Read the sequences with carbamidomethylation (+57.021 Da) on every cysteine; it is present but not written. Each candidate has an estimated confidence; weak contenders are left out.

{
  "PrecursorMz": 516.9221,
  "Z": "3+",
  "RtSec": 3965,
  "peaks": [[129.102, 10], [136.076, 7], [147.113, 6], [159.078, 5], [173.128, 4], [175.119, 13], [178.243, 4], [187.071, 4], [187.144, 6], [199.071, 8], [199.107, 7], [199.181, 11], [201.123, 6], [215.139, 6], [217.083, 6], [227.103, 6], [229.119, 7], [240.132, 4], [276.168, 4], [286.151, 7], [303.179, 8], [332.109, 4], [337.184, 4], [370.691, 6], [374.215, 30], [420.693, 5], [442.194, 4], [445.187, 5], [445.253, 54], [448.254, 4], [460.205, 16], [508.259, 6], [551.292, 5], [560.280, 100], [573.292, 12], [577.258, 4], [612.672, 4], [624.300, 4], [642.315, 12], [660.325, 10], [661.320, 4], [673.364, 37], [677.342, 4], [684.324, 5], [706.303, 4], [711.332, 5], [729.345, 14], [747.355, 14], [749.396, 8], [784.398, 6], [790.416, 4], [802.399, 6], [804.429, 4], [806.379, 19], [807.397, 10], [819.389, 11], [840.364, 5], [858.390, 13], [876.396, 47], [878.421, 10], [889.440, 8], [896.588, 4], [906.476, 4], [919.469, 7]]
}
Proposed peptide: KTDDLSSELDAAQR [very strong, 99%]
Modified residues: none
Calculated mass: 1547.7427 Da
Error: +1.1 ppm
Intensity explained: 67%
Bonds covered: 10 of 13
Measured neutral mass: 1547.744 Da
Fragment matches: 175.119 is y1, 303.179 is y2, 374.215 is y3, 445.253 is y4, 560.280 is y5, 673.364 is y6, 337.184 is y6++, 802.399 is y7, 889.440 is y8, 460.205 is b4, 573.292 is b5, 660.325 is b6, 747.355 is b7, 876.396 is b8, 286.151 is y2-NH3, 784.398 is y7-H2O, 442.194 is b4-H2O, 642.315 is b6-H2O, 729.345 is b7-H2O, 858.390 is b8-H2O, 159.078 is int(DA-CO), 173.128 is int(LS-CO), 187.071 is int(DA), 199.071 is int(TD-H2O), 201.123 is int(LS), 217.083 is int(TD), 229.119 is int(DL), 332.109 is int(TDD)

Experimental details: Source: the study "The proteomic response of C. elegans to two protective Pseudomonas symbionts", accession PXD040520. The sample comes from Caenorhabditis elegans. Recorded for this sample: material: whole body; genotype: wild type; treatment: Escherichia coli OP50 (control); time: 12 h post L4 (young adult); medium: peptone-free medium plates. Cleavage enzyme: trypsin. Run on Orbitrap Fusion Lumos, fragmented with HCD.